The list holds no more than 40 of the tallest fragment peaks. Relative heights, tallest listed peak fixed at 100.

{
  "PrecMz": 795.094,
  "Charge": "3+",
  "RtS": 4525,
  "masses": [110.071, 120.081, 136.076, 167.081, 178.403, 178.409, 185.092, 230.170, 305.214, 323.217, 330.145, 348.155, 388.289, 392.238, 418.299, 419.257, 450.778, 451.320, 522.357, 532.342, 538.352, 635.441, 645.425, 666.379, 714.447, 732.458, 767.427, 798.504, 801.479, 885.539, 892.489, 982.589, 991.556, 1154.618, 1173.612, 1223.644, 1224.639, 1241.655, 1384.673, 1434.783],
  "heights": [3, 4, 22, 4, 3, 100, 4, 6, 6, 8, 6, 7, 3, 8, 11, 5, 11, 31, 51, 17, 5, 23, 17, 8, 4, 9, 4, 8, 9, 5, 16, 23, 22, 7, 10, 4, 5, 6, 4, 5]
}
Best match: (tmtpro)-NLLSC(cam)VYSC(cam)PSYIAK(tmtpro), confident, 99%
Modifications: a TMTpro tag on the N-terminus, carbamidomethylation on C5, carbamidomethylation on C9 and a TMTpro tag on K15
Molecular formula: C94[13C]14H173N21[15N]4O30S2
Calculated monoisotopic mass: 2382.2573 Da
Intensity explained: 60%
Backbone bonds with an ion: 14 of 14
Measured neutral mass: 2382.260 Da
Annotation: [(136.076, "immonium Y"), (167.081, "internal PS-18"), (185.092, "internal PS"), (305.214, "tag ion"), (330.145, "internal PSY-18"), (348.155, "internal PSY"), (419.257, "b1"), (451.320, "y1"), (522.357, "y2"), (532.342, "b2"), (635.441, "y3"), (645.425, "b3"), (714.447, "b4-18"), (732.458, "b4"), (798.504, "y4"), (885.539, "y5"), (892.489, "b5"), (982.589, "y6"), (991.556, "b6"), (1154.618, "b7"), (1223.644, "b8-18"), (1224.639, "b8-18+i"), (1241.655, "b8")]

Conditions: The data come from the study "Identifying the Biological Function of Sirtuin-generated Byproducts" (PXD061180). The sample is from Homo sapiens. Conditions of this sample: strain: HCT116; material: cell lysate; extract: soluble fraction after 48-58 °C heat gradient; multiplexed treatments: water control, O-acetyl-ADP-ribose, ADP-ribose, nicotinamide, NAD, AMP (1 mM each). Enzyme used for proteolysis: trypsin. The spectra come from Orbitrap Fusion Lumos, and fragmentation was by HCD.